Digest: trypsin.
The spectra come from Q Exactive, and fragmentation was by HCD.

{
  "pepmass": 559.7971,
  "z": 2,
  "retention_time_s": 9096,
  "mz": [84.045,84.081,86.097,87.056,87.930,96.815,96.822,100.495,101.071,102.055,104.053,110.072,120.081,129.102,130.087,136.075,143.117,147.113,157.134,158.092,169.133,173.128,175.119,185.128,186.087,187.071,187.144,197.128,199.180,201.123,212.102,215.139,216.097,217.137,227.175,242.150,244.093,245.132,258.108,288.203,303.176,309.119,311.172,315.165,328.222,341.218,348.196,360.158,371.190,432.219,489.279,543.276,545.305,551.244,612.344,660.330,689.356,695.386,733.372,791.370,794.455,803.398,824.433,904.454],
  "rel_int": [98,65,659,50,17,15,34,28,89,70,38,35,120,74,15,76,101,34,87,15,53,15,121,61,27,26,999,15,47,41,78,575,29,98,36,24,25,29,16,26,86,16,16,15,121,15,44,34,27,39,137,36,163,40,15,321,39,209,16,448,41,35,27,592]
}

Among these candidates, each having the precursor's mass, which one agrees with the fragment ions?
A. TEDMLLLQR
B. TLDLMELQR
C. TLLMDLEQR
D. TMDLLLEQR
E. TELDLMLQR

C: TLLMDLEQR.

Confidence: very high, 99%
Fragment annotation: 84.045 imm(E-H2O) | 86.097 imm(L/I) | 101.071 imm(Q) | 102.055 imm(E) | 104.053 imm(M) | 158.092 y1-NH3 | 175.119 y1 | 187.144 a2 | 197.128 b2-H2O | 199.180 LL-CO internal | 215.139 b2 | 217.137 LM-CO internal | 227.175 LL internal | 245.132 LM internal | 258.108 EQ internal | 303.176 y2 | 328.222 b3 | 360.158 LMD internal | 432.219 y3 | 545.305 y4 | 660.330 y5 | 791.370 y6 | 904.454 y7
Probably mixed in: LAGELMDAANEAGSAVR (3+), giving 185.128 b2 | 242.150 b3 | 371.190 b4 | 489.279 y5 | 689.356 y7 | 803.398 y8